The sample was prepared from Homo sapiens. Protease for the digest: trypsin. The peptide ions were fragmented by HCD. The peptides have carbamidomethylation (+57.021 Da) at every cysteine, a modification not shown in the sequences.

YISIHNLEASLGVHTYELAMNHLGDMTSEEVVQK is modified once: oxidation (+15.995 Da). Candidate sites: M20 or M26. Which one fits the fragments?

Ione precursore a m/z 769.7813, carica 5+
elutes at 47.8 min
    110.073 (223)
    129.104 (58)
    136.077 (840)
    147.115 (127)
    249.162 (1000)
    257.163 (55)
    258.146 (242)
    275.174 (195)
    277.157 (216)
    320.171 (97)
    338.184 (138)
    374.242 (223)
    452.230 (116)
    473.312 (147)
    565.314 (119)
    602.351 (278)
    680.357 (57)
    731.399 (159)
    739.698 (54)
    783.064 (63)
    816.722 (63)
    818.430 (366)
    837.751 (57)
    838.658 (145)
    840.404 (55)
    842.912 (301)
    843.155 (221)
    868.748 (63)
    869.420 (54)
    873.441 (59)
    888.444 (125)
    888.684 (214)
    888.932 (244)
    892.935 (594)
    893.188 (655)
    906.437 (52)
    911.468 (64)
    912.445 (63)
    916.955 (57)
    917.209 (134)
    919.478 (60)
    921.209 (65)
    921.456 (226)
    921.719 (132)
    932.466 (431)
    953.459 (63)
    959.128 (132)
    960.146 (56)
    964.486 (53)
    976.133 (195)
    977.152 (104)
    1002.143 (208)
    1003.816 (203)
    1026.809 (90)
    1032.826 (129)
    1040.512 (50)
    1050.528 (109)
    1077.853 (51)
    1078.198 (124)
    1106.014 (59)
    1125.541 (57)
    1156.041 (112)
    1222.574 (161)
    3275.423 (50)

Compatible with b25+++ at 932.466, y9 at 1050.528 and y11 at 1222.574: M20. Not compatible: M26. M20 bears the modification, and the peptide is YISIHNLEASLGVHTYELAM(ox)NHLGDMTSEEVVQK.

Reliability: 99%
Peak annotations: y1 = 147.115, y2 = 275.174, y3 = 374.242, y4 = 473.312, y5 = 602.351, y6 = 731.399, y7 = 818.430, y8 = 919.478, y9 = 1050.528, y11 = 1222.574, y20++ = 1156.041, y21+++ = 816.722, y23+++ = 868.748, y24+++ = 906.437, y26+++ = 959.128, y27+++ = 1002.143, y29+++ = 1077.853, b2 = 277.157, b17++ = 964.486, b25+++ = 932.466, b26+++ = 976.133, y1-H2O = 129.104, y2-H2O = 257.163, y2-NH3 = 258.146, a2 = 249.162, int(SIH-H2O) = 320.171, int(SIH) = 338.184, int(SIHN) = 452.230, immonium H = 110.073, immonium Y = 136.077